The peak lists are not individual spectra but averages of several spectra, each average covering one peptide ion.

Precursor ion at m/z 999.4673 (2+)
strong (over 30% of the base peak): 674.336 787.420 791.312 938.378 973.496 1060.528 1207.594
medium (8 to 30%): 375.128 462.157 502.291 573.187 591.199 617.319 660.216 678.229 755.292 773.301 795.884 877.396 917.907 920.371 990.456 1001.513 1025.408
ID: GDMASESLFSWLGDDVLR
Chance of being right: 99%
Monoisotopic mass: 1996.9200 Da | Share of listed intensity explained: 86% | Bond coverage: 11 of 17 | Order taken from the database: G1-A4, D15-R18
What each peak is:
- 375.128: b4
- 462.157: b5
- 502.291: y4
- 573.187: b6-H2O
- 591.199: b6
- 617.319: y5
- 660.216: b7-H2O
- 674.336: y6
- 678.229: b7
- 773.301: b8-H2O
- 787.420: y7
- 791.312: b8
- 920.371: b9-H2O
- 938.378: b9
- 973.496: y8
- 990.456: precursor-H2O(2+)
- 1025.408: b10
- 1060.528: y9
- 1207.594: y10

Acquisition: The sample was taken from Zea mays. The spectra were recorded with CID fragmentation.